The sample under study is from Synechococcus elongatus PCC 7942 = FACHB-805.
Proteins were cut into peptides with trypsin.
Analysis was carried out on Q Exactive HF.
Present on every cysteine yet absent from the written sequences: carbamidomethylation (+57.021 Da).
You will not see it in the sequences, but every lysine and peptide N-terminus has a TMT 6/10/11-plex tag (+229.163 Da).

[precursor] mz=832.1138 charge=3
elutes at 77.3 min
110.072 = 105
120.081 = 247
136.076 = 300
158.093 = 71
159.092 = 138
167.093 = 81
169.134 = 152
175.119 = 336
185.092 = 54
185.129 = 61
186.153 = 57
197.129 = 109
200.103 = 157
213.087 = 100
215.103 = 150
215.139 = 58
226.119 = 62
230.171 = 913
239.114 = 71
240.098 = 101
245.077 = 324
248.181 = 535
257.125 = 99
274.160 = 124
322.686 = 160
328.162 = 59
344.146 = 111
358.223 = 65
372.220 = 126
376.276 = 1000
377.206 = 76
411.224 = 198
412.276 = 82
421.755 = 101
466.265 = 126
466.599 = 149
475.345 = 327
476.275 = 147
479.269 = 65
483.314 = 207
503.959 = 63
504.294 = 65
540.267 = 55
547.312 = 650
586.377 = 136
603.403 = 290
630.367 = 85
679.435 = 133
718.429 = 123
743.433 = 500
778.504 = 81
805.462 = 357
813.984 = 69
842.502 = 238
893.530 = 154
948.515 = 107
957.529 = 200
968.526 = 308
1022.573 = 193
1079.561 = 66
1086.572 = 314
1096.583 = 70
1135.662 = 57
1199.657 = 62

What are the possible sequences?
M(ox)VAPVVDEIAQQYSDQVK
Confidence: secure, 99%
Lower-ranked matches: none

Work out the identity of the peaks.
[(136.076, "imm Y"), (169.134, "internal-PV-CO"), (185.129, "internal-IA"), (197.129, "internal-PV"), (200.103, "internal-AQ"), (215.103, "internal-VD"), (230.171, "intact tag"), (245.077, "internal-DE"), (257.125, "internal-QQ"), (328.162, "internal-AQQ"), (344.146, "internal-VDE"), (376.276, "y1"), (377.206, "b1"), (411.224, "internal-PVVD"), (412.276, "b2-CH4SO"), (475.345, "y2"), (476.275, "b2"), (483.314, "b3-CH4SO"), (540.267, "internal-PVVDE"), (547.312, "b3"), (586.377, "y3-NH3"), (603.403, "y3"), (679.435, "b5-CH4SO"), (718.429, "y4"), (743.433, "b5"), (778.504, "b6-CH4SO"), (805.462, "y5"), (842.502, "b6"), (893.530, "b7-CH4SO"), (957.529, "b7"), (968.526, "y6"), (1022.573, "b8-CH4SO"), (1079.561, "y7-NH3"), (1086.572, "b8"), (1096.583, "y7"), (1135.662, "b9-CH4SO"), (1199.657, "b9")]

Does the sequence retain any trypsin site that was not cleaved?
No, none.

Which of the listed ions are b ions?
b1, b2, b3, b5, b6, b7, b8 and b9.